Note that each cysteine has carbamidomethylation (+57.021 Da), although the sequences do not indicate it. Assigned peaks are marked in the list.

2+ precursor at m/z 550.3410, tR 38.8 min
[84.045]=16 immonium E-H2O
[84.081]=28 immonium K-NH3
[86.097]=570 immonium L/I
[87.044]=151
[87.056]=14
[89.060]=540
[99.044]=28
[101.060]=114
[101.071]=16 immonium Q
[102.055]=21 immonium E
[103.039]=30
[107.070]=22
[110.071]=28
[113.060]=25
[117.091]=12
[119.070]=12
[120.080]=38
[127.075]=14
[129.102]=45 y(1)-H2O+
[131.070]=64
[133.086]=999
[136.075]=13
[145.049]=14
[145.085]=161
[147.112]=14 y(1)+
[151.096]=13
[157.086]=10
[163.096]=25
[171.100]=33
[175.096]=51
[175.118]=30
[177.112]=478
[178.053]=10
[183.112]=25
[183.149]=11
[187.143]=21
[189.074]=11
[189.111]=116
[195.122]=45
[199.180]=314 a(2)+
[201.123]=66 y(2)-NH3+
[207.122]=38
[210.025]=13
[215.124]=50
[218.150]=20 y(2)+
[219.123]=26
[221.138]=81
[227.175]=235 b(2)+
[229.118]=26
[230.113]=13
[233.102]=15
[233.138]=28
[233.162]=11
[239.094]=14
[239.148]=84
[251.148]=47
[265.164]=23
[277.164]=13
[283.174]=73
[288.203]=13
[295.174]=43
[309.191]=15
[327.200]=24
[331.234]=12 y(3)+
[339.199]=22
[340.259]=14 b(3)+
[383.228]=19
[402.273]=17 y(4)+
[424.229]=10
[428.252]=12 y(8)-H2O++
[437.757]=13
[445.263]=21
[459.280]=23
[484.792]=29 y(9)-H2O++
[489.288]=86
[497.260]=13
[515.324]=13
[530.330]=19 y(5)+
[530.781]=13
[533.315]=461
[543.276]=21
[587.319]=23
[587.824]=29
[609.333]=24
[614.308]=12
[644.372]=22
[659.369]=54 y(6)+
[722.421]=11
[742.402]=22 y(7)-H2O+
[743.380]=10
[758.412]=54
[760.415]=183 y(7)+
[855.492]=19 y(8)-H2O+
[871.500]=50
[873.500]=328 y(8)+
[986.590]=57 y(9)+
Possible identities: {"ILLTEQALAK": 0.99}
Formula: C50H90N12O15 | Calculated monoisotopic mass: 1098.6649 Da | Matched intensity: 31% | Bond coverage: 9 of 9 | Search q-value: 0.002 | Termini: one end was not made by the enzyme | Order taken from the database: none

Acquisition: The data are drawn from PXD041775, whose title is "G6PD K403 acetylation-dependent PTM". The biological material was derived from Homo sapiens. Anti-Flag immunoprecipitation of G6PD, SDS-PAGE band excision, DTT/iodoacetamide, in-gel trypsin digestion, C18 desalting; nano reversed-phase LC (Reprosil, 60 min gradient), Q Exactive Plus positive mode, top-10 HCD. Recorded for this sample: strain: HEK293T; material: immunoprecipitated Flag-tagged G6PD (gel band); extract: anti-Flag immunoprecipitation, in-gel tryptic digest. Protease for the digest: trypsin. The technique used to fragment the peptides was HCD.